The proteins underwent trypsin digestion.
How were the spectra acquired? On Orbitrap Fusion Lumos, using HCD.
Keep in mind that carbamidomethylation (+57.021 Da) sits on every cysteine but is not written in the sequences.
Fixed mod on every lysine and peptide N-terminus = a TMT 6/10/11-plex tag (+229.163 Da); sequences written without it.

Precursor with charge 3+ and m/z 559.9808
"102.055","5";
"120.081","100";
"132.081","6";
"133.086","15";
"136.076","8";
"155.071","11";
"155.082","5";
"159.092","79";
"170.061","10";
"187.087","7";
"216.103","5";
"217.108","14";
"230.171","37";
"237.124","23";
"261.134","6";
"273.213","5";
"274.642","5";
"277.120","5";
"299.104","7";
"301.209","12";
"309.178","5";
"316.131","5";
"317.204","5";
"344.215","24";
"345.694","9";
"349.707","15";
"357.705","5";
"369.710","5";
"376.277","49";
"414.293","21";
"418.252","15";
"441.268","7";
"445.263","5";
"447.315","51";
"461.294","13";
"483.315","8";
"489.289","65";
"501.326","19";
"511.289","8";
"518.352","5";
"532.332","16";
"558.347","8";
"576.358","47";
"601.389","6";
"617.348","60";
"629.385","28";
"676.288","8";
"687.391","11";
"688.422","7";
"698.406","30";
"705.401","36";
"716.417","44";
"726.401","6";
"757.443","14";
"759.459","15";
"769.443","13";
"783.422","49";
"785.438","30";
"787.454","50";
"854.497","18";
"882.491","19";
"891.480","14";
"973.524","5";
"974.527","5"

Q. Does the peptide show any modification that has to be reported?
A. Modifications to report: none.

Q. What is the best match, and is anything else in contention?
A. ALSQSAWEEAK
How sure: very high, 99%

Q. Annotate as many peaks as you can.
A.
102.055 immonium E
159.092 immonium W
230.171 cleaved tag
273.213 a(1)
301.209 b(1)
316.131 internal WE
376.277 y(1)
414.293 b(2)
447.315 y(2)
483.315 b(3)-H2O
501.326 b(3)
558.347 y(3)-H2O
576.358 y(3)
601.389 a(4)
629.385 b(4)
687.391 y(4)-H2O
688.422 a(5)
698.406 b(5)-H2O
705.401 y(4)
716.417 b(5)
759.459 a(6)
769.443 b(6)-H2O
787.454 b(6)
891.480 y(5)

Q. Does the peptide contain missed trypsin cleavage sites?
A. There are none.

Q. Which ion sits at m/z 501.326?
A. mz=501.326; ion=b(3); description=the first 3 residues (ALS), charge 1+

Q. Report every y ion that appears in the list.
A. y1, y2, y3, y4 and y5.

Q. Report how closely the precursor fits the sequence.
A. Taking 559.9786 as the calculated m/z, the error equals +4.0 ppm.